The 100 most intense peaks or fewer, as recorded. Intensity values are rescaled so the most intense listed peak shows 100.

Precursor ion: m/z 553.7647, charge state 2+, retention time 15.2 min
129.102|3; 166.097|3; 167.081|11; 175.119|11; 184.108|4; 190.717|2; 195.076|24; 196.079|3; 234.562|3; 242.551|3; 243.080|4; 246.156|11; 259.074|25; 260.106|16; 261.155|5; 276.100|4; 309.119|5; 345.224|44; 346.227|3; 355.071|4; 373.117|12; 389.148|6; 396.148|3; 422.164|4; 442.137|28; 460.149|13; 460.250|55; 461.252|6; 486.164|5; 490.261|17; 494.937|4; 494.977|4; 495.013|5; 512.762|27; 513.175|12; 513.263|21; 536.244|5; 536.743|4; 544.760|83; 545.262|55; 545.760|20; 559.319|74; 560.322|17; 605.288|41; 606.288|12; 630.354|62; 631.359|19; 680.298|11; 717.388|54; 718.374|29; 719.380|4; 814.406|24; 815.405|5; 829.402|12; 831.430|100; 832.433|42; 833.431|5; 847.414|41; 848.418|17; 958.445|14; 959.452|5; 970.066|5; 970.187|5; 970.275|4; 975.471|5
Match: QM(ox)NSAVDVAR
Confidence: confident, 99%
Calculated monoisotopic mass: 1105.5186 Da; Error: -3.4 ppm; From protein: cysteine desulfurase (SS50377_15482, K7RUI6)
Ions assigned:
m/z 175.119: y1 +R
m/z 246.156: y2 +A
m/z 345.224: y3 +V
m/z 460.250: y4 +D
m/z 559.319: y5 +V
m/z 630.354: y6 +A
m/z 717.388: y7 +S
m/z 831.430: y8 +N
m/z 276.100: b2 +QM(ox)
m/z 814.406: y8-NH3
m/z 259.074: b2-NH3
m/z 373.117: b3-NH3
m/z 460.149: b4-NH3
m/z 544.760: p-H2O^2+
m/z 346.227: y3 13C
m/z 461.252: y4 13C
m/z 545.262: p-H2O^2+ 13C
m/z 545.760: p-H2O^2+ 13C2
m/z 560.322: y5 13C
m/z 631.359: y6 13C
m/z 815.405: y8-NH3 13C
m/z 832.433: y8 13C
m/z 833.431: y8 13C2

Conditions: The sample under study is from Spironucleus salmonicida. The study looks at the endocytic system of Giardia lamblia and related metamonads, including clathrin heavy chain (CHC) and light chain across lineages. For Spironucleus salmonicida, HA-tagged CHC interactors were identified by native (non-cross-linked) co-immunoprecipitation, with co-IPs from non-transgenic wild-type parasites as controls. Experimental condition: extract: native anti-HA co-immunoprecipitation eluate. Peptides were produced with trypsin as the protease. The data come from Orbitrap Fusion Lumos.